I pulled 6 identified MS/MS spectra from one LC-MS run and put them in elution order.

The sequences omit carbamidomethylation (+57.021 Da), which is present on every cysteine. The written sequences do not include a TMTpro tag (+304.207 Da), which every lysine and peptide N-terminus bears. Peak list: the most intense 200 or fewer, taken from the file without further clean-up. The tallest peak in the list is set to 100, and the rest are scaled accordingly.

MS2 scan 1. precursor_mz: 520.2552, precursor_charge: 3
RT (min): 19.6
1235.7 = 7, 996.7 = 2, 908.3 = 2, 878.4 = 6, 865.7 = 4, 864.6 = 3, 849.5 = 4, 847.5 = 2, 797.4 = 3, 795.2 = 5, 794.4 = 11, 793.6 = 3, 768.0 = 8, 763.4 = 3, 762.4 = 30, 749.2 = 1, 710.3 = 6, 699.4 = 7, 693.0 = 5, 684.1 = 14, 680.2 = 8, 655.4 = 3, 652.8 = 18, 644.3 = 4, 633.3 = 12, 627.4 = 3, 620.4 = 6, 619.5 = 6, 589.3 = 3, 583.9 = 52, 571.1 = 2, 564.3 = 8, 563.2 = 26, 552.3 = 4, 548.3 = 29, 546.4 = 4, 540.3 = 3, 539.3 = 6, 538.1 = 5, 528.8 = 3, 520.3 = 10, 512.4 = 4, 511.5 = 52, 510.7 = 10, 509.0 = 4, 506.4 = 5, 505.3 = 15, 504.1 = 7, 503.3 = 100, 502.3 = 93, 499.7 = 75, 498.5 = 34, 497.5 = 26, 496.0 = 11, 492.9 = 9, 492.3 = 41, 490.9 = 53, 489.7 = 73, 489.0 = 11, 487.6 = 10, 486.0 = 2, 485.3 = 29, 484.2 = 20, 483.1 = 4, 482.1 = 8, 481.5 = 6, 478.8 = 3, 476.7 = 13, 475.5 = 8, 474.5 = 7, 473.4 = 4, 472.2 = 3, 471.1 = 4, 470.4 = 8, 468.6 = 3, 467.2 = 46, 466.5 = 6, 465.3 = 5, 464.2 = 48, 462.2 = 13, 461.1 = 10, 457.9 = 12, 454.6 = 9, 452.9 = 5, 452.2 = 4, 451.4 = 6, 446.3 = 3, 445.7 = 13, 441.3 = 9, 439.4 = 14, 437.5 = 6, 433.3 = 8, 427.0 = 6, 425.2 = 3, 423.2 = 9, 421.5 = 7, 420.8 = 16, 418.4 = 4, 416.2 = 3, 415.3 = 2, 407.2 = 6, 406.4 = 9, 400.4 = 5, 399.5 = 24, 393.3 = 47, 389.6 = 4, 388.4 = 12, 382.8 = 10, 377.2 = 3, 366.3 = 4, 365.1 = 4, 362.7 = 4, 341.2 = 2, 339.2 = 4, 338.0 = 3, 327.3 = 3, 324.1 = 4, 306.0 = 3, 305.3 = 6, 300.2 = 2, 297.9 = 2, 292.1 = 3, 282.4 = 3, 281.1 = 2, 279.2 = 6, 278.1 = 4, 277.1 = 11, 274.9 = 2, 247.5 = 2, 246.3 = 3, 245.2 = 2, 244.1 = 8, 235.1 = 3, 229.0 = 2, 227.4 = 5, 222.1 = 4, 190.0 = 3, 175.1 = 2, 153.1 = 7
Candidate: QAEESM(ox)VASMR - 90%
Monoisotopic mass: 1557.7452 Da | Matched intensity: 27% | Precursor neutral mass: 1557.744 Da
Peak identities: 175.1 = y(1), 306.0 = y(2), 393.3 = y(3), 399.5 = y(7)²⁺, 433.3 = b(1), 464.2 = y(4), 465.3 = y(4) 13C, 489.7 = b(6)-H2O²⁺, 498.5 = b(6)²⁺, 548.3 = b(7)²⁺, 563.2 = y(5), 564.3 = y(5) 13C, 583.9 = b(8)²⁺, 633.3 = b(3), 684.1 = b(10)-H2O²⁺, 710.3 = y(6), 762.4 = b(4), 763.4 = b(4) 13C, 797.4 = y(7), 849.5 = b(5)

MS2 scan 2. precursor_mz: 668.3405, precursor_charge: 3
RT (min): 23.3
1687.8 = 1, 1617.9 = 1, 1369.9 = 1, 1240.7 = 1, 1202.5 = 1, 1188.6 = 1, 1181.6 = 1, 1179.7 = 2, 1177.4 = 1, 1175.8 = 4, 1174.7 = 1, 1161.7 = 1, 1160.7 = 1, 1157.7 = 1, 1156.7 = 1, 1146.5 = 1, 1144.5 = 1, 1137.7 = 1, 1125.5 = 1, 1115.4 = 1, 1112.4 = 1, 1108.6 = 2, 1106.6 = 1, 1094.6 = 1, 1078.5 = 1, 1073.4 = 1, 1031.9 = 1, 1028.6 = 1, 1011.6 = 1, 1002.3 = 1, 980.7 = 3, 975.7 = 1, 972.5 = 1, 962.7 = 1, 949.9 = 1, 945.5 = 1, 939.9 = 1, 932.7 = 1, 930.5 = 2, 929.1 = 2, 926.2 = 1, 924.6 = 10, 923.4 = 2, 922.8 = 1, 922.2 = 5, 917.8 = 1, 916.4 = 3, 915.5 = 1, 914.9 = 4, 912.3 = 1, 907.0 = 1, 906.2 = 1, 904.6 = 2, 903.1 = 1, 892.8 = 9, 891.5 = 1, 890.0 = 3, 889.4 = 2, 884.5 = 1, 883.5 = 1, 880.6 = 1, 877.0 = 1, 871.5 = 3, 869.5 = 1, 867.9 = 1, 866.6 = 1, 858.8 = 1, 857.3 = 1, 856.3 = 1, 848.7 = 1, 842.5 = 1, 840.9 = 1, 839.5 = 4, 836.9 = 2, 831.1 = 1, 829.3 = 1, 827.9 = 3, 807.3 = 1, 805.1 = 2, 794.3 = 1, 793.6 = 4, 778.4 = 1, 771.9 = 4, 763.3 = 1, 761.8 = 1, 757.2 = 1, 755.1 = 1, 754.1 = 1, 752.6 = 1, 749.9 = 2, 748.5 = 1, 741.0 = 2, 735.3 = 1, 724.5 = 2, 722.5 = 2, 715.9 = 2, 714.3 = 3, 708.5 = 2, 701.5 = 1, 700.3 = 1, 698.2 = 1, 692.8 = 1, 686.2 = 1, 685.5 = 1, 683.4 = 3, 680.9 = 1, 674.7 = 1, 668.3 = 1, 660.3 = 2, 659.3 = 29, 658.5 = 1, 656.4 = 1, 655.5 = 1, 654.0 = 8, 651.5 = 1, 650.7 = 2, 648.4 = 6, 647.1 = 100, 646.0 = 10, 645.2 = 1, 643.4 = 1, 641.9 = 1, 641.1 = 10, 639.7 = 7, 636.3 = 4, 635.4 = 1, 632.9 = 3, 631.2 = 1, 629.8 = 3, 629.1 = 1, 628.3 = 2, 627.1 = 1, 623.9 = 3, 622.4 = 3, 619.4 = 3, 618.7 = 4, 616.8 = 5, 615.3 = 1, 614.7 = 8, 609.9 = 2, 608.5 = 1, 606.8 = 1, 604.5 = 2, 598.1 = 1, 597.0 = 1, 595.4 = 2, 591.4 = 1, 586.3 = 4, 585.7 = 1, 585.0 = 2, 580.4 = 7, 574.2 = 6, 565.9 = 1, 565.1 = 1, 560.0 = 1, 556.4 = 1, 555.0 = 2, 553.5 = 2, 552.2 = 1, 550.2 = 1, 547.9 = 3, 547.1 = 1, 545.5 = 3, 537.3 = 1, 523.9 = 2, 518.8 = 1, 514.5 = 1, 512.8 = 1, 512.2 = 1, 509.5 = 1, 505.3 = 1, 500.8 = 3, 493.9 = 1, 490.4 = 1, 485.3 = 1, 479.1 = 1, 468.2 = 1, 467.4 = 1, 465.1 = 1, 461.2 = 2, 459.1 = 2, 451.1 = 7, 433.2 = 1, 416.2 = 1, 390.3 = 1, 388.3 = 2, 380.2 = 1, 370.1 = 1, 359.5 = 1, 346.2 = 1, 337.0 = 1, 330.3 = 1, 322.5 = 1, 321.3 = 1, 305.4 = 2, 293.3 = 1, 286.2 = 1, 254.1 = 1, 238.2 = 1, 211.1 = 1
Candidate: RFYEQM(ox)NGPVAGASR - 90%
Monoisotopic mass: 2002.0015 Da | Matched intensity: 6% | Precursor neutral mass: 2002.000 Da
Peak identities: 580.4 = a(2), 616.8 = y(12)²⁺, 636.3 = b(7)-H2O²⁺, 714.3 = y(8), 871.5 = b(13)²⁺, 914.9 = b(14)²⁺, 1175.8 = b(6)

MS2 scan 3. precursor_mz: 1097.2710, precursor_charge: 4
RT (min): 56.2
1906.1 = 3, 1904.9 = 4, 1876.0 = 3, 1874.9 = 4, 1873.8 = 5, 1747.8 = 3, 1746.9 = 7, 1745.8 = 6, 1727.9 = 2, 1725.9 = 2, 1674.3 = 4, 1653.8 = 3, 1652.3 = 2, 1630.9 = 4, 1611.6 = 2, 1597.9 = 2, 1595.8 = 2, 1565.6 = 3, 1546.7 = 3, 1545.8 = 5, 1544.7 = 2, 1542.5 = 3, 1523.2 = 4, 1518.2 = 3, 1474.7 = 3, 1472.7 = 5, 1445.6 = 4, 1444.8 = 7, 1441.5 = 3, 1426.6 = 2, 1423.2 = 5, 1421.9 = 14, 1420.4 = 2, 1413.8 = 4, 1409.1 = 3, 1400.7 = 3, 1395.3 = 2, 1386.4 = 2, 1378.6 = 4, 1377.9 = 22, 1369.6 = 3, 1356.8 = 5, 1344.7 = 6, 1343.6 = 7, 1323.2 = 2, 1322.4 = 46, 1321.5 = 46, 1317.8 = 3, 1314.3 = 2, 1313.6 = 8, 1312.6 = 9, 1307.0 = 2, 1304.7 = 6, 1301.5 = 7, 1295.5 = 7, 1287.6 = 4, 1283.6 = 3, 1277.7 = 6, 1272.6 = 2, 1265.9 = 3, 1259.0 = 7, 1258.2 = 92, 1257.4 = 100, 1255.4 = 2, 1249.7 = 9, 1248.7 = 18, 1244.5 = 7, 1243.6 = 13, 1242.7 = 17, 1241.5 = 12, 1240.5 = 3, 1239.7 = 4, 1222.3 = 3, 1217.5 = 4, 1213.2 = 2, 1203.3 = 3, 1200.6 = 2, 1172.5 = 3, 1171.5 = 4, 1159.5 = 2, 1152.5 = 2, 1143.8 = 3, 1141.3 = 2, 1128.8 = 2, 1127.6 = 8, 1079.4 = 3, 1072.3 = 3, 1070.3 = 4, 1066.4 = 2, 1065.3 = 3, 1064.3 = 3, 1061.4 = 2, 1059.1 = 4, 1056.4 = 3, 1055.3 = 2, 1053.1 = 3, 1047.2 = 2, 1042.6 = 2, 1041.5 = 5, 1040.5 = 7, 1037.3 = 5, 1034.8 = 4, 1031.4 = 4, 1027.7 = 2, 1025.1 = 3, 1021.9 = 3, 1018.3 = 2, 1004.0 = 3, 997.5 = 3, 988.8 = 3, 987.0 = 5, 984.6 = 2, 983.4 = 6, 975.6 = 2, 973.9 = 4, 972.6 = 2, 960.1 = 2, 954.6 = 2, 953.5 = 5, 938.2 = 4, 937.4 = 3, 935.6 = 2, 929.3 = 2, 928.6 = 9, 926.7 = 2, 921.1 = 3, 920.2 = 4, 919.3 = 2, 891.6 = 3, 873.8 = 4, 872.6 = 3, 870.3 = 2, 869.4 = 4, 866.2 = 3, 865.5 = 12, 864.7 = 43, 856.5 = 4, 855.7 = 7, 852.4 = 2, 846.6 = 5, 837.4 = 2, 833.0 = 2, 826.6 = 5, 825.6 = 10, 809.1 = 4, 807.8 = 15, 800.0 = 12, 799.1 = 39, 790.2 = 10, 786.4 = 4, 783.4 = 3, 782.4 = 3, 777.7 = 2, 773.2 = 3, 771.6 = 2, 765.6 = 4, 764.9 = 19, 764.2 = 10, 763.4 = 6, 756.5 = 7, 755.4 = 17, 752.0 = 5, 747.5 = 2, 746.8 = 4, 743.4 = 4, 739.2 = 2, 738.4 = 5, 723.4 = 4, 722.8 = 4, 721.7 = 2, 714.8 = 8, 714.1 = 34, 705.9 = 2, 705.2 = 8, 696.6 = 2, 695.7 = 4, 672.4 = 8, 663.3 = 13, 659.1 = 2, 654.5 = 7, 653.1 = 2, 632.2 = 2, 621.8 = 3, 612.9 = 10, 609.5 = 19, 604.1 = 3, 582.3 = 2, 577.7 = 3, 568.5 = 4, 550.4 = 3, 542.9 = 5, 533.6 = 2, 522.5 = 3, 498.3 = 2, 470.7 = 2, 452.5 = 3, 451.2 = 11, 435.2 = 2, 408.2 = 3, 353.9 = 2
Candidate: TCESSNTSATTTSIQPNLENSNSSSELNSSQSESAK - 99%
Monoisotopic mass: 4385.0545 Da | Matched intensity: 24% | Precursor neutral mass: 4385.055 Da
Peak identities: 451.2 = y(1), 522.5 = y(2), 609.5 = y(3), 672.4 = b(10)²⁺, 782.4 = b(4), 825.6 = y(5), 826.6 = y(5) 13C, 869.4 = b(5), 870.3 = b(5) 13C, 935.6 = y(6)-H2O, 1127.6 = y(8), 1171.5 = b(8), 1172.5 = b(8) 13C, 1242.7 = b(9), 1243.6 = b(9) 13C, 1257.4 = y(21)²⁺, 1321.5 = y(22)²⁺ or b(22)²⁺, 1343.6 = b(10), 1344.7 = b(10) 13C, 1377.9 = y(23)²⁺, 1444.8 = b(11), 1445.6 = b(11) 13C, 1545.8 = b(12), 1546.7 = b(12) 13C

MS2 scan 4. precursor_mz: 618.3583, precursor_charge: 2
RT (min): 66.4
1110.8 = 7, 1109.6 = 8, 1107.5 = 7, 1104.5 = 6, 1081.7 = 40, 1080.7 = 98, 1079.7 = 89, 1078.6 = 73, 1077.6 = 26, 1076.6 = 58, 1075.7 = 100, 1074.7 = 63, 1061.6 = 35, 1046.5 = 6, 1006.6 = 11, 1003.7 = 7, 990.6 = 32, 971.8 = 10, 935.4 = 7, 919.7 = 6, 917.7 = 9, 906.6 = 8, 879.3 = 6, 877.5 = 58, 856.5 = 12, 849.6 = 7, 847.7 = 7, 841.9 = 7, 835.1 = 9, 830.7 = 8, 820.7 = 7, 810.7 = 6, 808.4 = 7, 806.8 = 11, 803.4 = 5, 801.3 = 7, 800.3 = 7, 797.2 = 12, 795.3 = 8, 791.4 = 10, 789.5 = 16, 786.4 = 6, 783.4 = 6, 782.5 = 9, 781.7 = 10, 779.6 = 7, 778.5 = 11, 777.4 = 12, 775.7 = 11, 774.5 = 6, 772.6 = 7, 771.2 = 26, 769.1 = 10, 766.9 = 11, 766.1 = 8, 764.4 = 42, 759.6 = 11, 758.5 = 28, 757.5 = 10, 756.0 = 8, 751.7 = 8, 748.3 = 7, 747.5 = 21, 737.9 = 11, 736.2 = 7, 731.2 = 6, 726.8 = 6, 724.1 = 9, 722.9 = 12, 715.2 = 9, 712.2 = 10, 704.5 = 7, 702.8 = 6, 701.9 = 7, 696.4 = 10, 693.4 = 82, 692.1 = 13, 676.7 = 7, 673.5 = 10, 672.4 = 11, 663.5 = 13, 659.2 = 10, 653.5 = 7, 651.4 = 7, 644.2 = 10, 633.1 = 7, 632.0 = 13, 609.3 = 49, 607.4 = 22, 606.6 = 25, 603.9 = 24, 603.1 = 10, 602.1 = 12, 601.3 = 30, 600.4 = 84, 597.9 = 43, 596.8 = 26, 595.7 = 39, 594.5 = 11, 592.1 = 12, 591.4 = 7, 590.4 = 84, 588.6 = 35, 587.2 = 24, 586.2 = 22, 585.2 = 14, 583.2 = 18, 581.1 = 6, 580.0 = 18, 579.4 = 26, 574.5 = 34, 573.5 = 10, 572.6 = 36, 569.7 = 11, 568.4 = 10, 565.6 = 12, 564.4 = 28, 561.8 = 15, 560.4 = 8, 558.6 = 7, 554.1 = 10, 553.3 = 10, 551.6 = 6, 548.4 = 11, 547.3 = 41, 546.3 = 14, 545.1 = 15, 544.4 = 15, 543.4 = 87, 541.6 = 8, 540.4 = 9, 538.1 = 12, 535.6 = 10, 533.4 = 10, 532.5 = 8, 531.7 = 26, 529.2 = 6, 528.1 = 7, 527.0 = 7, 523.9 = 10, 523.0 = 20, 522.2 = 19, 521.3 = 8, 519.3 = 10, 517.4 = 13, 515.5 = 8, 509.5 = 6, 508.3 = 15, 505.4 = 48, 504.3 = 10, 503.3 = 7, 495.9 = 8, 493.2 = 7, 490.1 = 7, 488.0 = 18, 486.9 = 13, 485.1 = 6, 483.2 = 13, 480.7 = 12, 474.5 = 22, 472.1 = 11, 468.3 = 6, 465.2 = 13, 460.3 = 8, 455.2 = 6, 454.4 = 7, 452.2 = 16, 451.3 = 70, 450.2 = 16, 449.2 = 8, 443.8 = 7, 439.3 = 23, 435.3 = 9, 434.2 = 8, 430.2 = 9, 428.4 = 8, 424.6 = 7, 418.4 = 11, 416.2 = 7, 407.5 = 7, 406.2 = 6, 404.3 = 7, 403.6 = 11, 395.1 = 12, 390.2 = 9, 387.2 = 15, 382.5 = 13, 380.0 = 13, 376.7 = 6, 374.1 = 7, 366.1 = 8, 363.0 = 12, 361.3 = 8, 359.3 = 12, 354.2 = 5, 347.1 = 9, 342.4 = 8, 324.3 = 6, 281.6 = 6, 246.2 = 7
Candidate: CVEALLAR - 90%
Monoisotopic mass: 1234.7028 Da | Matched intensity: 14% | Precursor neutral mass: 1234.702 Da
Peak identities: 246.2 = y(2), 359.3 = y(3), 465.2 = b(1), 543.4 = y(5), 544.4 = y(5) 13C, 564.4 = b(2), 609.3 = precursor-H2O²⁺, 672.4 = y(6), 693.4 = b(3), 764.4 = b(4), 877.5 = b(5), 990.6 = b(6), 1061.6 = b(7)

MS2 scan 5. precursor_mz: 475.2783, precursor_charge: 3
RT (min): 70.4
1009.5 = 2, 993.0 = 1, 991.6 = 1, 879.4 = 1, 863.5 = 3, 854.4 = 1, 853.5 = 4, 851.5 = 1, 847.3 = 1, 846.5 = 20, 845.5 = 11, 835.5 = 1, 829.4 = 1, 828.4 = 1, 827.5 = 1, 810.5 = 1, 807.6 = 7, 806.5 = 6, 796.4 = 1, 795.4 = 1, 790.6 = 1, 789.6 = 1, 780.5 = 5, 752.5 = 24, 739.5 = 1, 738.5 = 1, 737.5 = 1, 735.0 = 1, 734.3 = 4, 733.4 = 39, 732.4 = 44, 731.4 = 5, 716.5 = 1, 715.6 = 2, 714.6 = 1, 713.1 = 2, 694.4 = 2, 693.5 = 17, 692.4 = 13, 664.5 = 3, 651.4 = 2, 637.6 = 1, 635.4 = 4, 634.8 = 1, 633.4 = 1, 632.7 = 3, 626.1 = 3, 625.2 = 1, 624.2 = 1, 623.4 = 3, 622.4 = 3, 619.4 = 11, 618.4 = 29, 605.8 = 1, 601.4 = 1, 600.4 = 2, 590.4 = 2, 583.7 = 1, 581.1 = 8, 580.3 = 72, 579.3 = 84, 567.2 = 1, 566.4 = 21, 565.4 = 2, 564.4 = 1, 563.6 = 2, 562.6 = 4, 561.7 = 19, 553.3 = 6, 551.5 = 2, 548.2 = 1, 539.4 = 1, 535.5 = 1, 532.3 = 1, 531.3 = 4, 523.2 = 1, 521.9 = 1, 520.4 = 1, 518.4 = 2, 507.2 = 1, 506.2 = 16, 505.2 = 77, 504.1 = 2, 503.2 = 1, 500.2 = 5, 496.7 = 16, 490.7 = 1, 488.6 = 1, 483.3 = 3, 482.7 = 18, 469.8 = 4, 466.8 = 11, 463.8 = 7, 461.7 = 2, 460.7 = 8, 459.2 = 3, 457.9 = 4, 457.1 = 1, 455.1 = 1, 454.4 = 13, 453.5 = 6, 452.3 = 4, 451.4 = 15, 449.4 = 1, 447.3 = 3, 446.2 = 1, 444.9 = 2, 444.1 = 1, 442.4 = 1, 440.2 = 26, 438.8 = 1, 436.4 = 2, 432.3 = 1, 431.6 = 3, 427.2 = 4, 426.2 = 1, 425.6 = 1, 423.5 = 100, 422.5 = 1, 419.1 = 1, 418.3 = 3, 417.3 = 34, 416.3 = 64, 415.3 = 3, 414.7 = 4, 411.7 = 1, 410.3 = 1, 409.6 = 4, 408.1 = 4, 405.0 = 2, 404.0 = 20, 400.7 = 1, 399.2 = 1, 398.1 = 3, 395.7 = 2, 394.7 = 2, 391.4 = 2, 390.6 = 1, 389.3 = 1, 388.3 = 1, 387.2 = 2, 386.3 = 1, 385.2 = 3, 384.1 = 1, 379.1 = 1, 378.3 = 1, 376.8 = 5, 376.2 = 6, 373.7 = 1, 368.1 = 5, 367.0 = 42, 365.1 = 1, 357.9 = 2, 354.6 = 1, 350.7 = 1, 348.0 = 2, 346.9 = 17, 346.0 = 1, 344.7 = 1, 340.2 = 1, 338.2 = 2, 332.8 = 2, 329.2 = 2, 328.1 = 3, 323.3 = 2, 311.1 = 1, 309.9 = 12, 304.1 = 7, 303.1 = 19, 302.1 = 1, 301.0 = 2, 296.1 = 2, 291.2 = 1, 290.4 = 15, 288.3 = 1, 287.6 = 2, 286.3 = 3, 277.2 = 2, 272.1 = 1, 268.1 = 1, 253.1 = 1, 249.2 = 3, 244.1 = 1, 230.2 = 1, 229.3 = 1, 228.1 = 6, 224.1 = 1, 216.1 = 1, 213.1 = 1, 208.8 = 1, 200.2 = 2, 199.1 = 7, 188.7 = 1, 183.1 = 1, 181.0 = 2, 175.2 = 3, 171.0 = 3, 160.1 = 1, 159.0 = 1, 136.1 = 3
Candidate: AEINLYLQR - 99%
Monoisotopic mass: 1422.8156 Da | Matched intensity: 47% | Precursor neutral mass: 1422.813 Da
Peak identities: 136.1 = imm Y, 175.2 = y(1), 290.4 = y(4)²⁺, 303.1 = y(2), 309.9 = b(3)²⁺, 346.9 = y(5)²⁺, 367.0 = b(4)²⁺, 376.2 = b(1), 404.0 = y(6)²⁺, 416.3 = y(3), 423.5 = b(5)²⁺, 505.2 = b(2) or b(6)²⁺, 561.7 = b(7)²⁺, 579.3 = y(4), 600.4 = b(3)-H2O, 601.4 = b(3)-H2O 13C, 618.4 = b(3), 619.4 = b(3) 13C, 692.4 = y(5), 732.4 = b(4), 806.5 = y(6), 845.5 = b(5)

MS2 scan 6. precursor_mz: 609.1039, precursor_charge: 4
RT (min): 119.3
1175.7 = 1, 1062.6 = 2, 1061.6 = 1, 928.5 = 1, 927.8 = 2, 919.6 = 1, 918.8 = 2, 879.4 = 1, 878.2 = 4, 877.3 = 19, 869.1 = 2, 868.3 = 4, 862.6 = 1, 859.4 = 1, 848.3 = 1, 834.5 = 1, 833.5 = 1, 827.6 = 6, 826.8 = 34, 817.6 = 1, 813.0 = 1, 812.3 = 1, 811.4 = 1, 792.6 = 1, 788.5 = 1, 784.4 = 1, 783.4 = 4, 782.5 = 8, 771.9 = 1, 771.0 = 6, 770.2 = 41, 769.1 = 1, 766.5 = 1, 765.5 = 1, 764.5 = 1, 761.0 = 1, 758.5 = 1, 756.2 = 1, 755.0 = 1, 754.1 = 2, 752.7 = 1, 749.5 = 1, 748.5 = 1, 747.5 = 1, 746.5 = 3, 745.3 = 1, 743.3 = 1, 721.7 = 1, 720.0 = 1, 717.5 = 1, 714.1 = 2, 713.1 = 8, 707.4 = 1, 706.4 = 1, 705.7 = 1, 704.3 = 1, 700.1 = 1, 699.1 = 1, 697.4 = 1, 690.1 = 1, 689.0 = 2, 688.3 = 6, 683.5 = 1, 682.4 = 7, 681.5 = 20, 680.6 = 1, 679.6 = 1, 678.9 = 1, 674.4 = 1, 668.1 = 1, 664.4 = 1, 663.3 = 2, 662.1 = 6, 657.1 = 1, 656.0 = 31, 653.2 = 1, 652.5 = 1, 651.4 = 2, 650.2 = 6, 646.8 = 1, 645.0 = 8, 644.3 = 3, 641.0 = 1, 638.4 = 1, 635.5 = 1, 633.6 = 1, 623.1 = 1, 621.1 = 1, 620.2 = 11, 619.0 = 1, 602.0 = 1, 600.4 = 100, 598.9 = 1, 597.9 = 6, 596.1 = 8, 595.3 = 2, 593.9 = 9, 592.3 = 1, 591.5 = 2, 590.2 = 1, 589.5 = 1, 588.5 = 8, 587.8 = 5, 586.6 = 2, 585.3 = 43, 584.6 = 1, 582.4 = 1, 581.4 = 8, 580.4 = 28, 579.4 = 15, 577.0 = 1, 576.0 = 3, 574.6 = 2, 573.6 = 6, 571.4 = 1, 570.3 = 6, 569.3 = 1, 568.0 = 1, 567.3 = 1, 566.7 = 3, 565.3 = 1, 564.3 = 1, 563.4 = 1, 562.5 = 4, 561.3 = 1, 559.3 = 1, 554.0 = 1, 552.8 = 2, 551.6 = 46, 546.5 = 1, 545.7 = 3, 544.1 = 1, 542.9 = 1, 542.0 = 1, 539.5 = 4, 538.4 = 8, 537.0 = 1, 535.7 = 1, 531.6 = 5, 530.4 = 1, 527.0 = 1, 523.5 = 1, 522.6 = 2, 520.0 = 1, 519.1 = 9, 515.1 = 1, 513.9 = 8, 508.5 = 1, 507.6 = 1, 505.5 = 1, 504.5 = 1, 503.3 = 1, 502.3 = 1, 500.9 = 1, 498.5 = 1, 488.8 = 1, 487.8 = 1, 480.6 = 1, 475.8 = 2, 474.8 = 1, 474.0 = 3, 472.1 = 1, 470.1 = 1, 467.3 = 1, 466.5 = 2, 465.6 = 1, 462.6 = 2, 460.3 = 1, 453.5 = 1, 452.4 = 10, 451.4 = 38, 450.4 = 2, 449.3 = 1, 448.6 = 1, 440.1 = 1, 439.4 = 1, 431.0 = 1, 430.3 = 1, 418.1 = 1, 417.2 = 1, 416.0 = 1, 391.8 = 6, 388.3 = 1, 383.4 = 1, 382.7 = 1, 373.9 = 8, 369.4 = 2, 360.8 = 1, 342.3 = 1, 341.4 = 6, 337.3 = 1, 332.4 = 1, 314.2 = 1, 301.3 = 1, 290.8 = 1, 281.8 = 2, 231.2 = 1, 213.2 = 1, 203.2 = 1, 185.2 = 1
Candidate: KWISDWNLTTEK - 99%
Monoisotopic mass: 2432.3885 Da | Matched intensity: 37% | Precursor neutral mass: 2432.386 Da
Peak identities: 341.4 = y(3)²⁺, 391.8 = y(4)²⁺, 451.4 = y(1), 452.4 = y(1) 13C, 519.1 = b(3)²⁺, 580.4 = y(2), 581.4 = y(2) 13C, 620.2 = b(5)²⁺, 656.0 = y(8)²⁺, 681.5 = y(3), 682.4 = y(3) 13C, 713.1 = b(6)²⁺, 770.2 = b(7)²⁺, 782.5 = y(4), 783.4 = y(4) 13C, 826.8 = b(8)²⁺, 877.3 = b(9)²⁺, 927.8 = b(10)²⁺

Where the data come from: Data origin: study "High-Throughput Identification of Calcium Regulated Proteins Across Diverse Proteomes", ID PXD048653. This one is from Homo sapiens. Recorded for this sample: strain: HEK293T; material: cell lysate, soluble fraction after heating; treatment: thermal gradient 42-62 °C (PISA); fraction: 3. The proteins had been digested by trypsin. Instrument used: Orbitrap Eclipse. Fragmentation used: CID. Fragment tolerance: 0.5 m/z.